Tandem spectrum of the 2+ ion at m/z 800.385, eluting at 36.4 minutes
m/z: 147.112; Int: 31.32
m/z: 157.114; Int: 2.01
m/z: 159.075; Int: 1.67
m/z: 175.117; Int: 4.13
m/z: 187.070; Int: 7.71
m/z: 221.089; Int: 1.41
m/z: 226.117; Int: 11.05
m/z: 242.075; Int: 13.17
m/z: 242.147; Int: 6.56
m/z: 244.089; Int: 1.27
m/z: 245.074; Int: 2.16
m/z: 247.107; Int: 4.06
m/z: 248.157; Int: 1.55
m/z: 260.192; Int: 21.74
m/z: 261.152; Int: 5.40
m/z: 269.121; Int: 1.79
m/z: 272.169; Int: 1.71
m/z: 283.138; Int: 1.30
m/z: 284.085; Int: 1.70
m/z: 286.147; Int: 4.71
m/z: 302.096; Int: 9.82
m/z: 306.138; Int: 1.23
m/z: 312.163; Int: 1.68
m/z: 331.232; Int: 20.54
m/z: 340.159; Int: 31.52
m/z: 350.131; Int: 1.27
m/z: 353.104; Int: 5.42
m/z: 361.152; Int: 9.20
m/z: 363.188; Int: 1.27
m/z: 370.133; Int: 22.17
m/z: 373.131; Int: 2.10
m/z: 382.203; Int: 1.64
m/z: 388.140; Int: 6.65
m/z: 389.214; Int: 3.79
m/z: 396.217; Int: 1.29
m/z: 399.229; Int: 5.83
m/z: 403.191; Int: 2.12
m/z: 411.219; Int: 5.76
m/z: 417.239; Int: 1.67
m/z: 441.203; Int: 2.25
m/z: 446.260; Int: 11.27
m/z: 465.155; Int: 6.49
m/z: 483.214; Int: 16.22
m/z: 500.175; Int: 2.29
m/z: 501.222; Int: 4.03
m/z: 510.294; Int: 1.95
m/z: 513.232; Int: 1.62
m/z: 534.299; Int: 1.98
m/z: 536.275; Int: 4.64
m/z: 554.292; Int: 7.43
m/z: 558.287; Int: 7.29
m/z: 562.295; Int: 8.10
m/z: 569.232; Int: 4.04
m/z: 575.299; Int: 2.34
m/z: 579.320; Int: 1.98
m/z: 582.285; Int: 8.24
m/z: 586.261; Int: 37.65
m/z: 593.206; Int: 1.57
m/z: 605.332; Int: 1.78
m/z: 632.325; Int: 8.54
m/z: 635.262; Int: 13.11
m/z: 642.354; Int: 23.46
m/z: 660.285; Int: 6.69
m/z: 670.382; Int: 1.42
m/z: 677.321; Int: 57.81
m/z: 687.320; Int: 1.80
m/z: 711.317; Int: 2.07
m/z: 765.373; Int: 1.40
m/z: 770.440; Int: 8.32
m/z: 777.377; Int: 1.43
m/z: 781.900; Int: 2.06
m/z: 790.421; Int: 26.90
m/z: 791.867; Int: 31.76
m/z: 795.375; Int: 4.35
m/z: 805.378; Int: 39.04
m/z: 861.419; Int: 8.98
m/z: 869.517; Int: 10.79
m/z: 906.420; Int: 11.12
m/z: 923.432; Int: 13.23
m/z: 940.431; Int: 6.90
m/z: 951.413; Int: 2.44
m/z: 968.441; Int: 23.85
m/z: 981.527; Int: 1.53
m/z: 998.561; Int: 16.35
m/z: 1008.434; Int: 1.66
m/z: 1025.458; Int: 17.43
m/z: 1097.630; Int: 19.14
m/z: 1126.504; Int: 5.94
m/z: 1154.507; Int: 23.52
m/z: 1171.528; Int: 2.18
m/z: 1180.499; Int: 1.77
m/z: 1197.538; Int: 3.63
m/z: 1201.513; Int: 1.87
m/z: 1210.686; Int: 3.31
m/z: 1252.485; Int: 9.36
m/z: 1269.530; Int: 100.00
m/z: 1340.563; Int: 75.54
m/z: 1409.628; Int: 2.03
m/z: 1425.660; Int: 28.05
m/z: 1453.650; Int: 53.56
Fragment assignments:
mz,ion
147.11,y1 +K
260.19,y2 +L
331.23,y3 +A
446.26,y4 +D
575.30,y5 +E
632.33,y6 +G
795.38,y7 +Y
923.43,y8 +Q
1201.51,y10 +YD
286.15,b2 +RE
399.23,b3 +I
562.30,b4 +Y
677.32,b5 +D
805.38,b6 +Q
403.19,b6++
968.44,b7 +Y
1025.46,b8 +G
513.23,b8++
1154.51,b9 +E
1269.53,b10 +D
635.26,b10++
1340.56,b11 +A
1453.65,b12 +L
777.38,y7-H2O
906.42,y8-NH3
1425.66,y12-H2O
269.12,b2-NH3
382.20,b3-NH3
660.29,b5-NH3
951.41,b7-NH3
1008.43,b8-NH3
569.23,b9-NH3++
1252.49,b10-NH3
534.30,a4
1126.50,a9
791.87,prec-NH3++
159.08,GE-CO internal
187.07,GE internal
221.09,YG internal
244.09,DQ internal
245.07,ED internal
284.09,GED-H2O internal
302.10,GED internal
350.13,YGE internal
373.13,GEDA internal
465.16,YGED internal
Top hit: REIYDQYGEDALK
Match confidence: 99%
Modified residues: none; Calculated monoisotopic mass: 1598.7577 Da; Backbone bonds with an ion: 11 of 12; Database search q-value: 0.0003; Observed mass: 1598.755 Da

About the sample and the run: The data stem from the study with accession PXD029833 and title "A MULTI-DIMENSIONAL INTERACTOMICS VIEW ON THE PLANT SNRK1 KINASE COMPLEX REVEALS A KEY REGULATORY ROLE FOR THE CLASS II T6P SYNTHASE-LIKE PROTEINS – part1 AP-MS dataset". The specimen is from Arabidopsis thaliana. Digest: trypsin.